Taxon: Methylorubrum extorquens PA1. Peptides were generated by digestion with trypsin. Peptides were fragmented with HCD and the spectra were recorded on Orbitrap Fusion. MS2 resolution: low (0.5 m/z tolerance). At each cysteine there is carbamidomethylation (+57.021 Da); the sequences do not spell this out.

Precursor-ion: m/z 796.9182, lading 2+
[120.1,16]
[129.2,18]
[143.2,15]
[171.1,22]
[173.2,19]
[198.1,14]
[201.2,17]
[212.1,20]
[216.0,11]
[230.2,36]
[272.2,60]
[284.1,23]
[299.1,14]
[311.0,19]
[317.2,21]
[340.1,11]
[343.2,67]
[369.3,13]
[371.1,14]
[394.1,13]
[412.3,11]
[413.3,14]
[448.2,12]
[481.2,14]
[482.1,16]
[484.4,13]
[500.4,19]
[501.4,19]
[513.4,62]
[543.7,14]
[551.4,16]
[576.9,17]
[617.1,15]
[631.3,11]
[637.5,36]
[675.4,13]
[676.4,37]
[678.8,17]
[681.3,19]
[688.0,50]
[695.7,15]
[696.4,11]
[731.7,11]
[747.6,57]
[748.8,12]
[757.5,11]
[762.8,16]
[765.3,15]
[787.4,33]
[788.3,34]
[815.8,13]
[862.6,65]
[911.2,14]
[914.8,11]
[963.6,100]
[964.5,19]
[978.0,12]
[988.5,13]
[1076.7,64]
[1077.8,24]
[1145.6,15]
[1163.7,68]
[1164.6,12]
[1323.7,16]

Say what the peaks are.
y2 = 272.2, y3 = 343.2, y5 = 513.4, y6 = 676.4, y7 = 747.6, y8 = 862.6, y9 = 963.6, y10 = 1076.7, y11 = 1163.7, b2 = 201.2, y13-H2O++ = 688.0, b4-H2O = 412.3, b4-NH3 = 413.3, b5-NH3 = 500.4, a2 = 173.2, prec-H2O++ = 788.3, y7 M+1 = 748.8, y9 M+1 = 964.5, y10 M+1 = 1077.8, y11 M+1 = 1164.6

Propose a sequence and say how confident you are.
- LSTQSLTDAYGLAPR - high, 99%

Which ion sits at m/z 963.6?
Peak at m/z 963.6, assigned y9: the last 9 residues (TDAYGLAPR), charge 1+.

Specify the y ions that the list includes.
y2, y3, y5, y6, y7, y8, y9, y10 and y11.

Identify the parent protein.
dTDP-4-dehydrorhamnose reductase (Mchl_2671, B7KNS2), residues 262 to 276.